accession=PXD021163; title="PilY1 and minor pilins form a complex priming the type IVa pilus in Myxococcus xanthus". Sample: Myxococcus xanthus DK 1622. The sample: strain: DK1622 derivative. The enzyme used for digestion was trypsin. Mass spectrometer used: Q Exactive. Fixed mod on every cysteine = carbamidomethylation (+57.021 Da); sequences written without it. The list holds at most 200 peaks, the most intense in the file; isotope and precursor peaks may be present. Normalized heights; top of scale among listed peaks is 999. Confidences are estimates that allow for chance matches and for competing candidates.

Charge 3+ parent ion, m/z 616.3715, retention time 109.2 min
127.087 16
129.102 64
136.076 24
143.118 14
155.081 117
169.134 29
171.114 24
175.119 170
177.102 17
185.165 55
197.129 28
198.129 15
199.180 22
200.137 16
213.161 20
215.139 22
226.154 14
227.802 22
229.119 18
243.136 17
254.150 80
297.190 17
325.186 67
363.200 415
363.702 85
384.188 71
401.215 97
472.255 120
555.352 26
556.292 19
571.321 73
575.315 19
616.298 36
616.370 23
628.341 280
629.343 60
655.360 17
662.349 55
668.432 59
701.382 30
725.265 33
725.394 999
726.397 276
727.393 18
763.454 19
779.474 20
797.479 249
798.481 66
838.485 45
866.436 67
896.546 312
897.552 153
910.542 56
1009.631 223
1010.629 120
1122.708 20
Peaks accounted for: 175.119 = y1 +R, 401.215 = y3 +PE, 472.255 = y4 +A, 571.321 = y5 +V, 628.341 = y6 +G, 725.394 = y7 +P, 363.200 = y7++, 838.485 = y8 +L, 555.352 = b5, 668.432 = b6 +L, 797.479 = b7 +E, 896.546 = b8 +V, 1009.631 = b9 +L, 1122.708 = b10 +L, 384.188 = y3-NH3, 779.474 = b7-H2O, 616.370 = precursor+++, 127.087 = internal PG-CO, 143.118 = internal VA-CO, 155.081 = internal PG, 171.114 = internal VA, 185.165 = internal LV-CO, 213.161 = internal LV, 215.139 = internal LE-CO, 229.119 = internal EV, 243.136 = internal LE, 254.150 = internal PGV, 325.186 = internal PGVA, 363.702 = y7++ isotope, 629.343 = y6 isotope, 726.397 = y7 isotope, 798.481 = b7 isotope, 897.552 = b8 isotope, 1010.629 = b9 isotope
Candidates:
1. KLVDVLEVLLPGVAPER	confident, 99%
Precursor error: -0.1 ppm
Matched intensity: 87%
Cleavages seen: 11 of 16
Protein: Adventurous gliding motility protein AgmK (agmK, Q1D2V1)
Protein positions: 1393-1409
Organism: Myxococcus xanthus
Precursor neutral mass: 1846.093 Da